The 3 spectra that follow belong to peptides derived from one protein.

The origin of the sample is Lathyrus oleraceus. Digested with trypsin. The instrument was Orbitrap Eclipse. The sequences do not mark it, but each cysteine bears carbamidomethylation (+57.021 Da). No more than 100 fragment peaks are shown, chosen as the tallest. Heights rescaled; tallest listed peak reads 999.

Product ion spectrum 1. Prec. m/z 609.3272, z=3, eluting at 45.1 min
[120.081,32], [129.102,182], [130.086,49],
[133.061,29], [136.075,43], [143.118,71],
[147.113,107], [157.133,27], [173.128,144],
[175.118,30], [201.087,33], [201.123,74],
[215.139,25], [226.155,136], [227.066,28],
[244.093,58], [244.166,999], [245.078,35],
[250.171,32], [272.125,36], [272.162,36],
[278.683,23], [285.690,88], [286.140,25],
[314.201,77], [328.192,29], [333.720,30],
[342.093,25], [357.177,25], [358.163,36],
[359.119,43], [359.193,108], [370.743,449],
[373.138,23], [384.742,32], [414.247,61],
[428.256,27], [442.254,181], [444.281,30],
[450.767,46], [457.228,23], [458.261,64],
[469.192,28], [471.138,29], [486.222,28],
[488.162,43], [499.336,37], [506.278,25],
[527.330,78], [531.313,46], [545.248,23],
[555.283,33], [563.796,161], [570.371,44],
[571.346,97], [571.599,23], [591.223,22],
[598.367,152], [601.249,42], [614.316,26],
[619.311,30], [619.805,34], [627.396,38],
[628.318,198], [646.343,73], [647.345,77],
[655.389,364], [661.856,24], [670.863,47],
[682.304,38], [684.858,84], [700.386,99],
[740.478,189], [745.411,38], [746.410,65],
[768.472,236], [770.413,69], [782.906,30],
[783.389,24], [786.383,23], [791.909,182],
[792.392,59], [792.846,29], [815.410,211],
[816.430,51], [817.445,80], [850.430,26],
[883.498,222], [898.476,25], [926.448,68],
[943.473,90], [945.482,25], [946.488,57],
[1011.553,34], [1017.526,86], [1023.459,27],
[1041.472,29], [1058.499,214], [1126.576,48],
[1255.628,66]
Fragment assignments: 147.11: y1 +K, 244.17: y2 +P, 359.19: y3 +D, 458.26: y4 +V, 571.35: y5 +L, 700.39: y6 +E, 815.41: y7 +D, 943.47: y8 +Q, 1058.50: y9 +D, 414.25: b3 +RKE, 527.33: b4 +I, 598.37: b5 +A, 655.39: b6 +G, 768.47: b7 +I, 384.74: b7++, 883.50: b8 +D, 442.25: b8++, 1011.55: b9 +Q, 506.28: b9++, 1126.58: b10 +D, 563.80: b10++, 1255.63: b11 +E, 628.32: b11++, 684.86: b12++ +L, 791.91: b14++ +VD, 129.10: y1-H2O, 130.09: y1-NH3, 226.16: y2-H2O, 926.45: y8-NH3, 1041.47: y9-NH3, 555.28: b10-NH3++, 619.31: b11-H2O++, 619.81: b11-NH3++, 782.91: b14-H2O++, 783.39: b14-NH3++, 499.34: a4, 570.37: a5, 627.40: a6, 740.48: a7, 227.07: internal DE-H2O, 244.09: internal DQ, 245.08: internal DE, 286.14: internal GID, 357.18: internal IDQ, 358.16: internal DEL, 359.12: internal DQD, 373.14: internal QDE, 457.23: internal DELV, 486.22: internal QDEL, 488.16: internal DQDE
Putative peptide: RKEIAGIDQDELVDPK (confidence 99%)

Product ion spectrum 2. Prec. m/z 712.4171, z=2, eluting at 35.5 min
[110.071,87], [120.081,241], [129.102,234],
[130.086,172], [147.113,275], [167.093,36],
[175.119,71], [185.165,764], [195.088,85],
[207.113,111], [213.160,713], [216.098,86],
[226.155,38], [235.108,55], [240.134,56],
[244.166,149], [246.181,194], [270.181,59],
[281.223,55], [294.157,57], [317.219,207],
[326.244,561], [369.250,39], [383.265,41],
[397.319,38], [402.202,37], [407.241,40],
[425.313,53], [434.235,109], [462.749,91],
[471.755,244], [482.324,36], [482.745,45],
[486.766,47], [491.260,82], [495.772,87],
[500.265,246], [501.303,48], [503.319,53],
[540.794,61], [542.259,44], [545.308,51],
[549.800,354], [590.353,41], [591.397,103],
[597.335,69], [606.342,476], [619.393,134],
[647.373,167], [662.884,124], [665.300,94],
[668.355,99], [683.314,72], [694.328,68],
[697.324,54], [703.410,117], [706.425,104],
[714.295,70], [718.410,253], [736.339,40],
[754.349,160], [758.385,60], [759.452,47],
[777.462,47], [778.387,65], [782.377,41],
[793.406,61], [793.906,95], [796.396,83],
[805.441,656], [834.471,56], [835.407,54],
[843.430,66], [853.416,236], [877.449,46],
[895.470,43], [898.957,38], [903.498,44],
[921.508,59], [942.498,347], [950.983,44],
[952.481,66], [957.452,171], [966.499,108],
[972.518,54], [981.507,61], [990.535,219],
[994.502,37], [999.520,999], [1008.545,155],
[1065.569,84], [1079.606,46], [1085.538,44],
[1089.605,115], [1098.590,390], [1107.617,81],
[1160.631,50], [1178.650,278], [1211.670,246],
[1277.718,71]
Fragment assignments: 147.11: y1 +K, 246.18: y2 +V, 317.22: y3 +A, 503.32: y5 +SV, 590.35: y6 +S, 647.37: y7 +G, 718.41: y8 +A, 805.44: y9 +S, 942.50: y10 +H, 471.76: y10++, 999.52: y11 +G, 500.27: y11++, 1098.59: y12 +V, 549.80: y12++, 1211.67: y13 +L, 606.34: y13++, 662.88: y14++ +I, 213.16: b2 +VI, 326.24: b3 +L, 425.31: b4 +V, 619.39: b6 +GH, 706.43: b7 +S, 777.46: b8 +A, 921.51: b10 +GS, 1008.55: b11 +S, 1107.62: b12 +V, 1178.65: b13 +A, 1277.72: b14 +V, 129.10: y1-H2O, 130.09: y1-NH3, 462.75: y10-H2O++, 981.51: y11-H2O, 491.26: y11-H2O++, 540.79: y12-H2O++, 597.34: y13-H2O++, 759.45: b8-H2O, 903.50: b10-H2O, 990.54: b11-H2O, 495.77: b11-H2O++, 1089.61: b12-H2O, 545.31: b12-H2O++, 185.17: a2, 397.32: a4, 591.40: a6, 703.41: precursor-H2O++, 167.09: internal GH-CO, 195.09: internal GH, 216.10: internal SAG, 270.18: internal LVG, 294.16: internal VGH, 383.27: internal ILVG, 407.24: internal LVGH, 110.07: imm(H)
Putative peptide: VILVGHSAGSSVAVK (confidence 99%)

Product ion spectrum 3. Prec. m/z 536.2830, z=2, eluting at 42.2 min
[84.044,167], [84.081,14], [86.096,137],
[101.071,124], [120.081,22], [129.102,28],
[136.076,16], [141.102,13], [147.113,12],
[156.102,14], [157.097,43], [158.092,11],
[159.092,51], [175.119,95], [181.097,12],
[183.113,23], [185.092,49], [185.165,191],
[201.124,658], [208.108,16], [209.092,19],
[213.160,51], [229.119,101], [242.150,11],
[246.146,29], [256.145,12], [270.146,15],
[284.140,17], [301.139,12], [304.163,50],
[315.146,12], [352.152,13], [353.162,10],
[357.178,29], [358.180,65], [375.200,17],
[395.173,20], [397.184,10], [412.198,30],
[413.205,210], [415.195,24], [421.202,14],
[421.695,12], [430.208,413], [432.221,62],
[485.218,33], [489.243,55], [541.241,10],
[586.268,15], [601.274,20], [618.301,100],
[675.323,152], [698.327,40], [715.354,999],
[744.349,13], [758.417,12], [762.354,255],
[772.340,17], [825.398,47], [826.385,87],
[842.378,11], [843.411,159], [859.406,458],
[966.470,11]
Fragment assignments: 175.12: y1 +R, 304.16: y2 +E, 375.20: y3 +A, 489.24: y4 +N, 675.32: y5 +W, 762.35: y6 +S, 859.41: y7 +P, 430.21: y7++, 213.16: b2 +IV, 158.09: y1-NH3, 744.35: y6-H2O, 842.38: y7-NH3, 421.20: y7-H2O++, 421.70: y7-NH3++, 185.17: a2, 485.22: internal PSWN, 84.04: imm(E-H2O), 86.10: imm(L/I), 159.09: imm(W)
Putative peptide: IVPSWNAER (confidence 99%)

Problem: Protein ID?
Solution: AB hydrolase-1 domain-containing protein (KIW84_052192, A0A9D4WPN5, Pisum sativum).

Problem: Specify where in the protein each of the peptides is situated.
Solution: RKEIAGIDQDELVDPK (71-86), VILVGHSAGSSVAVK (203-217), IVPSWNAER (402-410).

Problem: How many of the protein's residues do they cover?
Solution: A total of 40 of 462 residues (9%).